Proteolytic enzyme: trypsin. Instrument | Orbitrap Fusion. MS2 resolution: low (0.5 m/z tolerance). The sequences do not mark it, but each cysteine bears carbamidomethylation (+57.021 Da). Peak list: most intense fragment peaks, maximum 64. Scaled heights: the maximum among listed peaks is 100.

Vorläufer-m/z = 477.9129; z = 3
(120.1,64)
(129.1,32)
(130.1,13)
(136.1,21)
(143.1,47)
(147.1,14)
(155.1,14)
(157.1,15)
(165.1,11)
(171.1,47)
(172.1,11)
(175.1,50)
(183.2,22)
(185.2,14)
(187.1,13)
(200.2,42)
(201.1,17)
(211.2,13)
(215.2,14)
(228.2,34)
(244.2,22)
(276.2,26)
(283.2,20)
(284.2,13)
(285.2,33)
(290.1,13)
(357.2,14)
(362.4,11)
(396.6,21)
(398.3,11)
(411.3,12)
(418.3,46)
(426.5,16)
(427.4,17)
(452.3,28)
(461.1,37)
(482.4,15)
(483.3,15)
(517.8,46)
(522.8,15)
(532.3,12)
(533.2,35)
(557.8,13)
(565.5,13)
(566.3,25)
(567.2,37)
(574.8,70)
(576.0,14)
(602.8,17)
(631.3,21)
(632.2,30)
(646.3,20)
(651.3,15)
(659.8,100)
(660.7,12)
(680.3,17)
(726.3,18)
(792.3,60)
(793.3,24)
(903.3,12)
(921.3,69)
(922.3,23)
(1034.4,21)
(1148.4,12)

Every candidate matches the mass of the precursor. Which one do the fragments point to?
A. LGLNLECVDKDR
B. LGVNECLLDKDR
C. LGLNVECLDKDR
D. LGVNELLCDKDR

Answer: A

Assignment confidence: 99%
Fragment ions:
659.8  y11^2
574.8  y9^2
921.3  y7
792.3  y6
175.1  y1
143.1  a2
171.1  b2
418.3  y3
517.8  y8^2
461.1  y7^2
533.2  y4
632.2  y5
452.3  y7-18^2
793.3  y6 iso1
922.3  y7 iso1
396.6  y6^2
631.3  y10^2
1034.4  y8
483.3  a5
157.1  y1-18
290.1  y2
1148.4  y9
398.3  b4